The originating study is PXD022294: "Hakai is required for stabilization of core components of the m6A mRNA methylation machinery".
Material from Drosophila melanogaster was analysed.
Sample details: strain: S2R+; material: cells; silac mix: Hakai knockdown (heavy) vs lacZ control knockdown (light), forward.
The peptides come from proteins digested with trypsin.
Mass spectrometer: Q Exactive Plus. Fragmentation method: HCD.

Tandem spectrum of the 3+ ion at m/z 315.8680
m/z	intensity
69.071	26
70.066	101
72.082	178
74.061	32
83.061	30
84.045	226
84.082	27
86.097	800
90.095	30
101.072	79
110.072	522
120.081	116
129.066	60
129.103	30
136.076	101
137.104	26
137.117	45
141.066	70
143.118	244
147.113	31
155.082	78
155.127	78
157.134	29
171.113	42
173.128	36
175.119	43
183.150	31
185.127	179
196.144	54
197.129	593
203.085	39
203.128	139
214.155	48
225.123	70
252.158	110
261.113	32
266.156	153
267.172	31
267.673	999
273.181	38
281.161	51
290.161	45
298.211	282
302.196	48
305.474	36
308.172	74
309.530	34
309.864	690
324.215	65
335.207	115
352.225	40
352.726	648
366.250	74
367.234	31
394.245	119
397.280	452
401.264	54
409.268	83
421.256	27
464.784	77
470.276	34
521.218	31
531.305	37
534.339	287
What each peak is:
72.08  imm. V
84.05  imm. Q-NH3
86.10  imm. L/I
101.07  a1
110.07  imm. H
143.12  LG-CO internal
171.11  LG internal
185.13  y1
214.16  a2
225.12  b2-NH3
266.16  b5-H2O(2+)
267.67  y4(2+)
273.18  y7(3+)
281.16  b3-H2O
298.21  y2
308.17  GIH internal
309.86  parent-H2O(3+)
324.22  y5(2+)
352.73  y6(2+)
394.25  b4-H2O
397.28  y3
409.27  y7(2+)
421.26  LGIH internal
531.31  b5-H2O
534.34  y4
ID: QLGIHVLR[Label:13C(6)15N(4)] - 0.99
Mods: a heavy SILAC label on R8; Chemical formula: C36[13C]6H74N10[15N]4O10; Calculated monoisotopic mass: 944.5795 Da; Precursor mass error: +2.8 ppm; Intensity explained: 71%; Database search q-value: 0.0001; Protein match: RE73310p (CG30493;CG30496;l(2)08492, Q7JRC9); Measured neutral mass: 944.582 Da; Order not shown by the fragments: none